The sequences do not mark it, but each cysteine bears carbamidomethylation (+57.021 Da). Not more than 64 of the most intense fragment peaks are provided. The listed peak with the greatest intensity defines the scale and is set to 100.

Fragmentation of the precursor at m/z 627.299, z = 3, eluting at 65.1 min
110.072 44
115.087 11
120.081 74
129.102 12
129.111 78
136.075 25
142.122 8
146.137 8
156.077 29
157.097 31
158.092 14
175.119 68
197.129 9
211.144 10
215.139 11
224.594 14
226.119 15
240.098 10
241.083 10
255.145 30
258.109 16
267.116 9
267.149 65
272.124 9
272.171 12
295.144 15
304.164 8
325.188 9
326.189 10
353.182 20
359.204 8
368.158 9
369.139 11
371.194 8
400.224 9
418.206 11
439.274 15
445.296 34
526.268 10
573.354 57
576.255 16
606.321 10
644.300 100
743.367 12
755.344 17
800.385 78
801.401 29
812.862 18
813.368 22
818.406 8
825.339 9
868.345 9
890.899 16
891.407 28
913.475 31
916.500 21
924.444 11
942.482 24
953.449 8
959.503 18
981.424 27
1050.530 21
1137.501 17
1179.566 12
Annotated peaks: 644.300: y5, 800.385: y7, 175.119: y1, 110.072: imm(H), 157.097: b2, 913.475: y8, 891.407: y16^2+ isotope, 813.368: y14^2+ isotope, 1050.530: y9, 353.182: b4-H2O, 812.862: y14^2+, 755.344: y13^2+, 1137.501: b11, 890.899: y16^2+, 158.092: y1-NH3, 743.367: y6, 129.102: a2, 1179.566: y10, 418.206: y3, 272.124: internal GVD, 304.164: y2, 371.194: b4
First choice: VGVDSDQEHLGVPENER
Probability: 0.99
Modifications: none; Molecular formula: C77H122N24O31; Monoisotopic mass: 1878.8708 Da; Matched intensity: 42%; Bonds covered: 13 of 16; From protein: Sodium/hydrogen exchanger 6 (SLC9A6, Q92581); Residues whose order the peaks leave open: S5-Q7, P13-E14

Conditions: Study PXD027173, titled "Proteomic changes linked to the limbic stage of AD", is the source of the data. The sample originates from Homo sapiens. Sample conditions: material: brain tissue, entorhinal cortex; clinical group: Alzheimer's disease (Braak stage III-IV); extract: NAS-d3 chemical acetylation, unenriched peptides (global proteome and acetylome). Digestion enzyme: trypsin. Spectra from Q Exactive HF, fragmentation method HCD.